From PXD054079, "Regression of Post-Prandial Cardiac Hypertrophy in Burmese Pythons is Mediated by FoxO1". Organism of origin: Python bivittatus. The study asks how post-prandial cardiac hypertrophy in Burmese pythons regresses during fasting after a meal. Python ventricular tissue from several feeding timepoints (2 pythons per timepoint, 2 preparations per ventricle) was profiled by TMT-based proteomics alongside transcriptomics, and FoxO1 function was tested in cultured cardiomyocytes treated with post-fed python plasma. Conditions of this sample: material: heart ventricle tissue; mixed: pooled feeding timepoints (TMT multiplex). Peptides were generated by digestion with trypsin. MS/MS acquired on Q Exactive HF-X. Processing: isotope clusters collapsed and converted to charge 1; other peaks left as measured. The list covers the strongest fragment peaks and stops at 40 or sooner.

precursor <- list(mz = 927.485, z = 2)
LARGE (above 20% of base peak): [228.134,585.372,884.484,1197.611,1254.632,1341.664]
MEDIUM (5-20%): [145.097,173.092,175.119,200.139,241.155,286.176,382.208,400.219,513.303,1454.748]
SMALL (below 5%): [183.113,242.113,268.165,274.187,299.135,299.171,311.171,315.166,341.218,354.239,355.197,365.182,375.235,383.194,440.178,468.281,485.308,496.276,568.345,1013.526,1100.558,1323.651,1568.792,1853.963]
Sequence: TAINISGPSEPSDPITVR
Posterior probability: 99%
Modified residues: none; Calculated mass: 1852.9531 Da; Share of listed intensity explained: 95%; Cleavages seen: 13 of 17; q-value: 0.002; Organism: Python bivittatus
Labelled peaks:
145.097,a2
173.092,b2
175.119,y1
200.139,internal-IN-28
228.134,internal-IN
242.113,internal-SGP
268.165,b3-18
274.187,y2
286.176,b3
299.171,internal-AIN
315.166,internal-NIS
341.218,internal-INI
355.197,internal-ISGP
375.235,y3
382.208,b4-18
383.194,b4-17
400.219,b4
485.308,a5
496.276,b5-17
513.303,b5
568.345,y5-17
585.372,y5
884.484,y8
1013.526,y9
1100.558,y10
1197.611,y11
1254.632,y12
1323.651,y13-18
1341.664,y13
1454.748,y14
1568.792,y15
1853.963,precursor